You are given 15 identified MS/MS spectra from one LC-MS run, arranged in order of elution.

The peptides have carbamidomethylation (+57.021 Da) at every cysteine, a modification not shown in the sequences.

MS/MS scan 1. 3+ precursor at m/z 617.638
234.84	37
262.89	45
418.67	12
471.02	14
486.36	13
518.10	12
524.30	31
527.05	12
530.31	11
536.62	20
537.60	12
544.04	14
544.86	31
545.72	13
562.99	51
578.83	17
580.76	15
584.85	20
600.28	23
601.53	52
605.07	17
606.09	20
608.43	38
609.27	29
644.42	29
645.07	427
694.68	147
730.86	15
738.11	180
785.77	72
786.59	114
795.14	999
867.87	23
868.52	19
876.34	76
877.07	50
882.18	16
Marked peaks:
601.53 → y10++
645.07 → y11++
694.68 → y12++
738.11 → y13++
795.14 → y14++
Putative peptide: VYNSVSENEDASRRPK
Estimated confidence: 90%
PTMs: none
Intensity explained: 66%
Species: Trichococcus patagoniensis
Stretches of unproven order: V1-Y2, E7-K16

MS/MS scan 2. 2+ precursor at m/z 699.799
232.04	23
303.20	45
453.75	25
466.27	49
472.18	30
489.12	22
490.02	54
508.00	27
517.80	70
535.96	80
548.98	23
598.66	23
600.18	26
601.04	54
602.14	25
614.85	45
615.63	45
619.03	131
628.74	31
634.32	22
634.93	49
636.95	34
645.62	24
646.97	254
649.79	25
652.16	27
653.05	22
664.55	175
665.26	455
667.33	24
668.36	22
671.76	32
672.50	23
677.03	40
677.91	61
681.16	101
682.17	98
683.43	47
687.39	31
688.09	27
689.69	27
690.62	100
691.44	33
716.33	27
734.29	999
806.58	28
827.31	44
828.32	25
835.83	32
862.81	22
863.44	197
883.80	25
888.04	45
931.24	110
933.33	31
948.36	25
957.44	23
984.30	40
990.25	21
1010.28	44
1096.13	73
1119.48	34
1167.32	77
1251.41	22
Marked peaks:
232.04 → y2
734.29 → y6
984.30 → y8
665.26 → b7
1167.32 → b11
716.33 → y6-H2O
646.97 → b7-H2O
863.44 → a9
690.62 → parent-H2O++
Putative peptide: NADGGSYPEFEGR
Estimated confidence: 90%
PTMs: none
Intensity explained: 48%
Species: Trichococcus patagoniensis
Stretches of unproven order: N1-G5, S6-Y7, P8-E11, G12-R13

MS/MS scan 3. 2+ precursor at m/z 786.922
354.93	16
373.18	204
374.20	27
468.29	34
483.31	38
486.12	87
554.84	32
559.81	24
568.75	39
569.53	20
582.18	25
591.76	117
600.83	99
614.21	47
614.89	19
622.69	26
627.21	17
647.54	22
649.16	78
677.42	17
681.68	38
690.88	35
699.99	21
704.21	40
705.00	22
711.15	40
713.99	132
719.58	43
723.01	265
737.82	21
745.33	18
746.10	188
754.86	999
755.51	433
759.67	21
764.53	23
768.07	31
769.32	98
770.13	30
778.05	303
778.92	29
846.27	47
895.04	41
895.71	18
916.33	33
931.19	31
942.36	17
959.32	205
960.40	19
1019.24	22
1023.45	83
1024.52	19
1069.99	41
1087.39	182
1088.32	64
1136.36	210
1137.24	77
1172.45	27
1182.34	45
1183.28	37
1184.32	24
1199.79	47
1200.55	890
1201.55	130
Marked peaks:
373.18 → y3
486.12 → y4
614.21 → y5
846.27 → b6
959.32 → b7
1087.39 → b8
1200.55 → b9
600.83 → b9++
713.99 → b11++
1023.45 → y8-H2O
591.76 → b9-H2O++
778.05 → parent-H2O++
374.20 → y3 M+1
960.40 → b7 M+1
1088.32 → b8 M+1
1201.55 → b9 M+1
Putative peptide: RNNM[+15.9949]QWIKLPEK
Estimated confidence: 99%
PTMs: oxidation on M4
Intensity explained: 43%
Species: Trichococcus patagoniensis
Stretches of unproven order: R1-W6, P10-E11

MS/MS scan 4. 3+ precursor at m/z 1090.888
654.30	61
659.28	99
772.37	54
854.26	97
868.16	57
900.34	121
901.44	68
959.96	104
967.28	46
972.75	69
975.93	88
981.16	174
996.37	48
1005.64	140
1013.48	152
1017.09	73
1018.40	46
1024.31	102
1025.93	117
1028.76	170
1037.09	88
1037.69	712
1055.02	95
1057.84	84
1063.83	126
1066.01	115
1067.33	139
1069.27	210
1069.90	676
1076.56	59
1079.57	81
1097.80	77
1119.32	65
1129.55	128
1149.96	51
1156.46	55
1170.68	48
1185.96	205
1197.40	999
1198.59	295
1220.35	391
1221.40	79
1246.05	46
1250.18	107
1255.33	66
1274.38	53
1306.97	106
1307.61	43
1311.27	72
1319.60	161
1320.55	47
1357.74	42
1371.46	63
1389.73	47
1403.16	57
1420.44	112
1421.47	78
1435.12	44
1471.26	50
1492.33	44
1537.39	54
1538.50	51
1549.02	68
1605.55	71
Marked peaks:
659.28 → y5
772.37 → y6
1220.35 → y10
1319.60 → y11
1037.69 → y18++
1129.55 → y20++
1389.73 → y25++
1471.26 → y26++
981.16 → y26+++
1024.31 → y27+++
900.34 → b8
1013.48 → b9
1197.40 → b11
1025.93 → b19++
1076.56 → b20++
1149.96 → b21++
1250.18 → b23++
1306.97 → b24++
1435.12 → b26++
1492.33 → b27++
996.37 → b9-NH3
1017.09 → b19-H2O++
1185.96 → y21++ or b22++
1198.59 → b11 M+1
1221.40 → y10 M+1
1320.55 → y11 M+1
Putative peptide: SLEYGVNHLALPKDQGQTVTM[+15.9949]AEIEQNIR
Estimated confidence: 99%
PTMs: oxidation on M21
Intensity explained: 55%
Stretches of unproven order: S1-L2, G5-H8, A10-L11, P12-T18, A22-E23, E25-Q26, I28-R29

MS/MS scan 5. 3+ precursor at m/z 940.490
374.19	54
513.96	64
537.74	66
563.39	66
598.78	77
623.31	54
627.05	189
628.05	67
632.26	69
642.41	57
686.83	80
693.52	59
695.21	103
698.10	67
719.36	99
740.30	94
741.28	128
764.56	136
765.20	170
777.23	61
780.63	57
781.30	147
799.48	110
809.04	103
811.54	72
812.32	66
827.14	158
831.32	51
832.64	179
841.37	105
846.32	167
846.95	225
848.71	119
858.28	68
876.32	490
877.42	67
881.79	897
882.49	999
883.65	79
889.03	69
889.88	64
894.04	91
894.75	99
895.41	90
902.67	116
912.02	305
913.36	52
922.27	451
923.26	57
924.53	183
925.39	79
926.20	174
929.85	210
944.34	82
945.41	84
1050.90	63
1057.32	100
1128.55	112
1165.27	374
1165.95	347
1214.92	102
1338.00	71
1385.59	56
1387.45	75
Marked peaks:
632.26 → y5
719.36 → y6
944.34 → y8
1128.55 → y10
945.41 → y16++
1165.27 → y20++
777.23 → y20+++
1214.92 → y21++
831.32 → b7
627.05 → b11++
765.20 → b13++
846.32 → b14++
881.79 → b15++
1050.90 → b18++
374.19 → b3-H2O
Putative peptide: DYIVPSRVHQGEFYALPQSPQLFK
Estimated confidence: 99%
PTMs: none
Intensity explained: 27%
Species: Trichococcus patagoniensis
Stretches of unproven order: D1-I3, P5-R7, H9-G11, E12-F13, P17-Q18, P20-K24

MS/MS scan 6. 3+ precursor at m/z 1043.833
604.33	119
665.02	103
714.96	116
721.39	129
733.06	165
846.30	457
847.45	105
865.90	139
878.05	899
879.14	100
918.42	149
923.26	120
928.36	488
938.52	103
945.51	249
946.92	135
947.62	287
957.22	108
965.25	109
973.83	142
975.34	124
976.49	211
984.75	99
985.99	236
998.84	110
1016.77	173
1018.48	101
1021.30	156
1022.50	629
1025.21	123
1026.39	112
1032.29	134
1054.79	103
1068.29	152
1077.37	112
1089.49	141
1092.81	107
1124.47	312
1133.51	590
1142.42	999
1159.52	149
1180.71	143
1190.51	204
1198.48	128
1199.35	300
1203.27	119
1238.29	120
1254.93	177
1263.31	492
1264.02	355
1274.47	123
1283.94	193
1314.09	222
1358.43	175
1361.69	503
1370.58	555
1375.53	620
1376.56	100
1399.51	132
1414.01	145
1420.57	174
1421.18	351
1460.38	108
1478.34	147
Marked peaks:
604.33 → y5
846.30 → y7
945.51 → y8
1089.49 → y10
1399.51 → y12
878.05 → y15++
928.36 → y16++
985.99 → y17++
1421.18 → y24++
918.42 → b7
1159.52 → b9
1274.47 → b10
1375.53 → b11
865.90 → b14++
1092.81 → b18++
1142.42 → b19++
1199.35 → b20++
1263.31 → b21++
1314.09 → b22++
1370.58 → b23++
1414.01 → b24++
1478.34 → b25++
938.52 → b15-H2O++
1133.51 → b19-H2O++
1361.69 → b23-H2O++
947.62 → b15++ or y24+++
847.45 → y7 M+1
1376.56 → b11 M+1
Putative peptide: CEPFERVQIDTPEEYM[+15.9949]GSVIETISQR
Estimated confidence: 90%
PTMs: oxidation on M16
Intensity explained: 61%
Species: Trichococcus patagoniensis
Stretches of unproven order: C1-E2, P3-V7, Q8-I9, P12-E14, Y15-M16, G17-S18

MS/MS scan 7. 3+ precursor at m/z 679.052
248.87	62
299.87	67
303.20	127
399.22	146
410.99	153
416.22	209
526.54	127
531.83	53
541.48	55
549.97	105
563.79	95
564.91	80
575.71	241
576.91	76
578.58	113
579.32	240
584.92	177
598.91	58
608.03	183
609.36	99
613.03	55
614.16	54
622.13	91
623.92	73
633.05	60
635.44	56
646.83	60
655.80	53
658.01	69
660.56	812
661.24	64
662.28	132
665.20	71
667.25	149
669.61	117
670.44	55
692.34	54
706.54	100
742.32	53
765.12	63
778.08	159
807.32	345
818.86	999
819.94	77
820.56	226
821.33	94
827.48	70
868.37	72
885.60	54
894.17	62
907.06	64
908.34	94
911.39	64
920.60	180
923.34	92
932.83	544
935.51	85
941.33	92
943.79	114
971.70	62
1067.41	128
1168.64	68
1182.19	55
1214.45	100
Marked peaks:
303.20 → y2
660.56 → y5
971.70 → y8
1214.45 → y10
608.03 → y10++
818.86 → y14++
932.83 → y16++
399.22 → b4
609.36 → b6
598.91 → y10-H2O++
Putative peptide: AVEVPLVIENPTLWNGRK
Estimated confidence: 90%
PTMs: none
Intensity explained: 36%
Species: Trichococcus patagoniensis
Stretches of unproven order: A1-V2, E3-V4, P5-L6, V7-I8, E9-N10, P11-L13, W14-G16, R17-K18

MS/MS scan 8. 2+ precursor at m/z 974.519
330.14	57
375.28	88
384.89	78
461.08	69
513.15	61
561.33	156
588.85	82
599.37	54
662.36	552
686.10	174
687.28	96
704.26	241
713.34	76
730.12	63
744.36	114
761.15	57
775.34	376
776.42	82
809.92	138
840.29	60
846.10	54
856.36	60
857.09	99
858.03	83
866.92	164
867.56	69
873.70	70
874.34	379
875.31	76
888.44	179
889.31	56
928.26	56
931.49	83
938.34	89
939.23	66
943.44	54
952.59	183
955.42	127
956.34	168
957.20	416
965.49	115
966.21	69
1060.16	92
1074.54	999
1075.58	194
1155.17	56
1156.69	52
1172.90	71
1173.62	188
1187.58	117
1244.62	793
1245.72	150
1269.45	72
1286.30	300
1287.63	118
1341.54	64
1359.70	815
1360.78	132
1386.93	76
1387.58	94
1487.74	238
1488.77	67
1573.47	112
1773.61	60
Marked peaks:
375.28 → y3
561.33 → y5
662.36 → y6
775.34 → y7
888.44 → y8
1074.54 → y10
1187.58 → y11
1244.62 → y12
1359.70 → y13
1487.74 → y14
809.92 → y15++
866.92 → y16++
330.14 → b3
461.08 → b4
704.26 → b6
761.15 → b7
874.34 → b8
1173.62 → b11
1387.58 → b13
1341.54 → y13-H2O
856.36 → b8-H2O
955.42 → b9-H2O
956.34 → b9-NH3
1269.45 → b12-NH3
744.36 → y14++ or b7-NH3
965.49 → parent-H2O++
776.42 → y7 M+1
875.31 → b8 M+1
889.31 → y8 M+1
1075.58 → y10 M+1
1245.72 → y12 M+1
1360.78 → y13 M+1
1488.77 → y14 M+1
Putative peptide: TNNMKDGIVSLITGETVR
Estimated confidence: 99%
PTMs: none
Intensity explained: 70%
Species: Trichococcus patagoniensis
Stretches of unproven order: T1-N2, V9-S10, G14-E15, T16-R18

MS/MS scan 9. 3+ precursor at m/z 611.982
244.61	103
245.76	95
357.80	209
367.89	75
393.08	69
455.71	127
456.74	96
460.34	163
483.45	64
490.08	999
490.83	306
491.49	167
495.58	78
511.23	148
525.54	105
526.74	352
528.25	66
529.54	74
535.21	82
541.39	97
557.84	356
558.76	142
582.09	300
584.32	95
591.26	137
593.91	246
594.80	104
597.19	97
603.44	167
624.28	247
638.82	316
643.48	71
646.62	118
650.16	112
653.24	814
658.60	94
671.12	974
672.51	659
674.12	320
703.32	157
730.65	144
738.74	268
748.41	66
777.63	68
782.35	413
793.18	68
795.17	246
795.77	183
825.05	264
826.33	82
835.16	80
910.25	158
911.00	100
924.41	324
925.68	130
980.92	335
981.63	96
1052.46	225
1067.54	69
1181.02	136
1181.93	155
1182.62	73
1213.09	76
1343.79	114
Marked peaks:
393.08 → y3
490.08 → y4
653.24 → y5
782.35 → y6
910.25 → y8
455.71 → y8++
582.09 → y11++
638.82 → y12++
703.32 → y13++
738.74 → y14++
795.17 → y15++
671.12 → b6
924.41 → b9
491.49 → b10++
1052.46 → b11
526.74 → b11++
591.26 → b12++
672.51 → b13++
835.16 → y7-H2O
777.63 → b15-H2O++
Putative peptide: MLIAELPGVGAEYPMSR
Estimated confidence: 99%
PTMs: none
Intensity explained: 53%
Species: Trichococcus patagoniensis
Stretches of unproven order: M1-L2, P7-V9, M15-R17

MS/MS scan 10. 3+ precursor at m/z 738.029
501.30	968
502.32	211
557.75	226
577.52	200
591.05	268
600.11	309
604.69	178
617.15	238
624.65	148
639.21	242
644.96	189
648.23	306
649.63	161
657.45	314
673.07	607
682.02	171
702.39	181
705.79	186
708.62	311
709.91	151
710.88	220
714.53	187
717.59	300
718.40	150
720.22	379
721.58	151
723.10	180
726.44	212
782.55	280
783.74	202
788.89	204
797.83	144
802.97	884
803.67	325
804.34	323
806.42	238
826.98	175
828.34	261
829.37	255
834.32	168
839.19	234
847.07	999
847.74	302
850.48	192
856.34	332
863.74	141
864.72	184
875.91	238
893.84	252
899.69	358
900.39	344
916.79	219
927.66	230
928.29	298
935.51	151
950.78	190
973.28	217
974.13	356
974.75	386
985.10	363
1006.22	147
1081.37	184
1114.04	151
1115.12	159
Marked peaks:
501.30 → y4
648.23 → y5
806.42 → y7
935.51 → y8
617.15 → b6
557.75 → b11++
639.21 → b12++
856.34 → b16++
1081.37 → y9-NH3
502.32 → y4 M+1
Putative peptide: M[+15.9949]VDGVVLVVDAYEGTM[+15.9949]PQTR
Estimated confidence: 90%
PTMs: oxidation on M1 and oxidation on M16
Intensity explained: 18%
Species: Trichococcus patagoniensis
Stretches of unproven order: M1-V6, L7-A11, G14-T15, P17-R20

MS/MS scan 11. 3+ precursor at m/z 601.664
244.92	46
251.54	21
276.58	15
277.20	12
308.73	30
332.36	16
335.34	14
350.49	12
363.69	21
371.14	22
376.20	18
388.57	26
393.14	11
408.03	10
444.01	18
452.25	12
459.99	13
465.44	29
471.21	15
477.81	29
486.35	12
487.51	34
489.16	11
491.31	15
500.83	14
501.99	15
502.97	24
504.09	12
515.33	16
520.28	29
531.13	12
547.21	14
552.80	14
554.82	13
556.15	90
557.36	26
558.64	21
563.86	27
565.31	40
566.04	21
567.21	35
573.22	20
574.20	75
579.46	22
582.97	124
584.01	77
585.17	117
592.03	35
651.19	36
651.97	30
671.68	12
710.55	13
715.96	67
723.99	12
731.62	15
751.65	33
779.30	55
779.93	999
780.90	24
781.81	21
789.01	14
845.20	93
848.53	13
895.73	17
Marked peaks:
715.96 → y13++
751.65 → y14++
779.93 → y15++
845.20 → y16++
Putative peptide: LMGAEPGDLLVFVADKK
Estimated confidence: 90%
PTMs: none
Intensity explained: 42%
Species: Trichococcus patagoniensis
Stretches of unproven order: E5-K17

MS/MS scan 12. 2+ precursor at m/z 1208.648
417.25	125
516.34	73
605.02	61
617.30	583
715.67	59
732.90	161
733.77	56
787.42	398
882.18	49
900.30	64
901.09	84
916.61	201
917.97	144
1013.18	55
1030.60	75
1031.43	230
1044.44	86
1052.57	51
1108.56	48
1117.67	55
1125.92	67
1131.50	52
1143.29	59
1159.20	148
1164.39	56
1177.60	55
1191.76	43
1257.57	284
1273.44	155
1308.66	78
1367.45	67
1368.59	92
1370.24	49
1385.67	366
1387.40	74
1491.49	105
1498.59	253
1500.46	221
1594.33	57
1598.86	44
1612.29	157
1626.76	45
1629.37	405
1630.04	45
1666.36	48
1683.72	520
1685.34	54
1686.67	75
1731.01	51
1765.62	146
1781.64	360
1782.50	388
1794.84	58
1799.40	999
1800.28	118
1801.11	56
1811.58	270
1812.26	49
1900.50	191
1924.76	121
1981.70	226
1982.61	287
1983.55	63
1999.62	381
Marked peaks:
417.25 → y3
516.34 → y4
617.30 → y5
787.42 → y7
916.61 → y8
1257.57 → y11
1385.67 → y12
1498.59 → y13
1626.76 → y14
1683.72 → y15
1811.58 → y16
1924.76 → y17
1044.44 → y18++
1108.56 → y19++
605.02 → b5
732.90 → b6
1031.43 → b9
1159.20 → b10
1273.44 → b11
1387.40 → b12
1500.46 → b13
1629.37 → b14
1686.67 → b15
1900.50 → b17
1999.62 → b18
1367.45 → y12-H2O
1368.59 → y12-NH3
1794.84 → y16-NH3
900.30 → b8-H2O
901.09 → b8-NH3
1013.18 → b9-H2O
1781.64 → b16-H2O
1981.70 → b18-H2O
1131.50 → a10
733.77 → b6 M+1
1782.50 → b16-H2O M+1
1982.61 → b18-H2O M+1
Putative peptide: ISQYIQGQIQNNLEGITVELR
Estimated confidence: 99%
PTMs: none
Intensity explained: 72%
Species: Trichococcus patagoniensis
Stretches of unproven order: I1-S2, E19-R21

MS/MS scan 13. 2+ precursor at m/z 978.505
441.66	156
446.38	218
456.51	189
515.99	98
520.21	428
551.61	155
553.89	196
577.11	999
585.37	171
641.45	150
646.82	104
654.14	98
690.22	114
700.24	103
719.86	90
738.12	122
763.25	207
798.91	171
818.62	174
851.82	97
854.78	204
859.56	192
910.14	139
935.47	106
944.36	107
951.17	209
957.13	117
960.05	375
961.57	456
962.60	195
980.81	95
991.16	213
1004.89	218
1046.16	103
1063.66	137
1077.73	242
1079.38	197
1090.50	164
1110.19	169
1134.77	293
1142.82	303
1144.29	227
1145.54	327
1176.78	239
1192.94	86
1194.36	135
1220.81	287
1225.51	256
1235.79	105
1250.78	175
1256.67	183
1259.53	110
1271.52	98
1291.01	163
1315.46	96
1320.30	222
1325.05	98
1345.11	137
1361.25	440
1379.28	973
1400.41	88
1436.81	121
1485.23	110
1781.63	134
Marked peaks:
520.21 → y4
577.11 → y5
690.22 → y6
719.86 → y13++
1436.81 → b14
1781.63 → b17
Putative peptide: YGLIAFASSLDQIGPM[+15.9949]TR
Estimated confidence: 90%
PTMs: oxidation on M16
Intensity explained: 14%
Species: Trichococcus patagoniensis
Stretches of unproven order: Y1-A5, F6-Q12, P15-T17

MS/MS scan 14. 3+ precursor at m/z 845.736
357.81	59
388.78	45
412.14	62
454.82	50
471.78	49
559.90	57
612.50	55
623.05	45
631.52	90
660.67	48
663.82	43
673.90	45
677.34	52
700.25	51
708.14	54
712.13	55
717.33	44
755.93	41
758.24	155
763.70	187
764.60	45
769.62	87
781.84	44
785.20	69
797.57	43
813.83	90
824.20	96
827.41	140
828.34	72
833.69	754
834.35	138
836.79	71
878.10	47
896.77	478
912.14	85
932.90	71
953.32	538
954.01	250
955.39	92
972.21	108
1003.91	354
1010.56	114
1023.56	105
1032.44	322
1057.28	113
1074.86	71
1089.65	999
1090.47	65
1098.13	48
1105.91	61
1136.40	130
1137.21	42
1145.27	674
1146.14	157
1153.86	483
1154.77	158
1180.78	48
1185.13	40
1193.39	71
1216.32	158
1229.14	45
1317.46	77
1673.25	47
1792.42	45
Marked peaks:
677.34 → y5
631.52 → y10++
717.33 → y12++
781.84 → y13++
896.77 → y15++
953.32 → y16++
1003.91 → y17++
1032.44 → y18++
1089.65 → y19++
1153.86 → y20++
1023.56 → y18-H2O++
1145.27 → y20-H2O++
827.41 → b8-NH3
955.39 → b9-H2O
813.83 → b15-H2O++
828.34 → b8-NH3 M+1
Putative peptide: DLENGTLTEETAQEIVDHFVM[+15.9949]K
Estimated confidence: 90%
PTMs: oxidation on M21
Intensity explained: 51%
Species: Trichococcus patagoniensis
Stretches of unproven order: D1-L2, T8-E9, T11-A12, Q13-D17, H18-K22

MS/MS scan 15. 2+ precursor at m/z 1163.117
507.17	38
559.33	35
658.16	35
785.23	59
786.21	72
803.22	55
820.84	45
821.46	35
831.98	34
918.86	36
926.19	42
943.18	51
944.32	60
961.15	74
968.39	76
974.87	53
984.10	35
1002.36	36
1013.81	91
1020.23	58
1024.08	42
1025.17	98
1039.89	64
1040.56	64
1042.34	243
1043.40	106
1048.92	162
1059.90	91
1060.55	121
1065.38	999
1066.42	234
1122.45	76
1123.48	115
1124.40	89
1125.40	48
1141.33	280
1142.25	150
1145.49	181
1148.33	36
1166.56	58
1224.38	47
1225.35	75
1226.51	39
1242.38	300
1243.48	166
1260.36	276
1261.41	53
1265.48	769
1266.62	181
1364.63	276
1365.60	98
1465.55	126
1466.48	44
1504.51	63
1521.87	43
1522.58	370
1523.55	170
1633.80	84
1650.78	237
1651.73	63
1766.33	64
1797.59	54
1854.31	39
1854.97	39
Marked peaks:
559.33 → y5
821.46 → y7
968.39 → y8
1065.38 → y9
1166.56 → y10
1265.48 → y11
1364.63 → y12
1465.55 → y13
1522.58 → y14
1650.78 → y15
1797.59 → y16
1854.97 → y17
1013.81 → y19++
1048.92 → y20++
961.15 → b10
1060.55 → b11
1260.36 → b13
1504.51 → b15
1148.33 → y10-H2O
658.16 → b7-NH3
785.23 → b8-H2O
786.21 → b8-NH3
943.18 → b10-H2O
944.32 → b10-NH3
1042.34 → b11-H2O
1141.33 → b12-H2O
1242.38 → b13-H2O
1633.80 → b16-H2O or y15-NH3
1043.40 → b11-H2O M+1
1066.42 → y9 M+1
1142.25 → b12-H2O M+1
1261.41 → b13 M+1
1266.62 → y11 M+1
1365.60 → y12 M+1
1466.48 → y13 M+1
1523.55 → y14 M+1
Putative peptide: LDAGNGFQGTVVTPFFDSLLVK
Estimated confidence: 99%
PTMs: none
Intensity explained: 77%
Species: Trichococcus patagoniensis
Stretches of unproven order: L1-D2, G4-N5, F16-D17, S18-K22

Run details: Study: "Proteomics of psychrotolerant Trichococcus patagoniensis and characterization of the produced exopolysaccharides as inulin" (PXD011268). Material from Trichococcus patagoniensis was analysed. Conditions of this sample: strain: DSM 18806T; material: cells; treatment: growth at 30 °C; extract: French press lysate, in-gel tryptic digest; fraction: gel slice a. The digesting enzyme was trypsin. Measured on LTQ Orbitrap (CID). Expect fragment mass errors of up to 0.5 m/z.